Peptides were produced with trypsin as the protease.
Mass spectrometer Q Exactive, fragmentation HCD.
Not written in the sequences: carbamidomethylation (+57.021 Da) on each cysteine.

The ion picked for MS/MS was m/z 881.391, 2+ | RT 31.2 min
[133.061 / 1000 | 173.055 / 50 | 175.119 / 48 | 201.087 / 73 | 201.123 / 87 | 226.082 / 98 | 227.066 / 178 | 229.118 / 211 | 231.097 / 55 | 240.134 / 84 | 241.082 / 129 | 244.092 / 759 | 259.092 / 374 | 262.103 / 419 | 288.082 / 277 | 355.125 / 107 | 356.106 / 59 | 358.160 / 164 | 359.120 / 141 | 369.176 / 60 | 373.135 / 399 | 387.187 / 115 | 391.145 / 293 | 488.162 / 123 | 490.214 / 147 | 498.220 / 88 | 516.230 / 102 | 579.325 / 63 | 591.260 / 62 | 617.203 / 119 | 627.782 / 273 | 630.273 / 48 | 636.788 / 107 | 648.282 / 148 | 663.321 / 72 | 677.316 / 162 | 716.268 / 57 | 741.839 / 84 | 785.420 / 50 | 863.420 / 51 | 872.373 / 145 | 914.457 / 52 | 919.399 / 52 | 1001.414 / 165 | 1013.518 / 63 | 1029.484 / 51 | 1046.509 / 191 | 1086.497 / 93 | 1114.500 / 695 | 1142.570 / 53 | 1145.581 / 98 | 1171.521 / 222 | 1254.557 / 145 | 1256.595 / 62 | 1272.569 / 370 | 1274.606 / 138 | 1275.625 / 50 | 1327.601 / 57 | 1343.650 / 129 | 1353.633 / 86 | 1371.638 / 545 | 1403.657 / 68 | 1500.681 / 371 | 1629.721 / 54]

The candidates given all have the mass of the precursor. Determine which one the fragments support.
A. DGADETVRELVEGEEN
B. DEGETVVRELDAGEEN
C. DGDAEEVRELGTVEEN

C - DGDAEEVRELGTVEEN. b and y ions matched in the spectrum: 13 for A, 6 for B and 24 for C.

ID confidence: firm, 99%
Annotated peaks:
- 133.061: y1
- 173.055: b2
- 201.087: int. AE
- 201.123: int. TV
- 229.118: int. EV
- 231.097: int. EE-CO
- 241.082: int. EE-H2O
- 244.092: y2-H2O
- 259.092: int. EE
- 262.103: y2
- 288.082: b3
- 358.160: int. EEV
- 359.120: b4
- 373.135: y3-H2O
- 387.187: int. GTVE
- 391.145: y3
- 488.162: b5
- 490.214: y4
- 591.260: y5
- 617.203: b6
- 627.782: b12-H2O^2
- 630.273: y6-H2O
- 636.788: b12^2
- 648.282: y6
- 677.316: b13-H2O^2
- 716.268: b7
- 741.839: b14-H2O^2
- 872.373: b8
- 1001.414: b9
- 1029.484: y9-NH3
- 1046.509: y9
- 1086.497: a10
- 1114.500: b10
- 1145.581: y10
- 1171.521: b11
- 1254.557: b12-H2O
- 1272.569: b12
- 1343.650: a13
- 1353.633: b13-H2O
- 1371.638: b13
- 1403.657: y12
- 1500.681: b14
- 1629.721: b15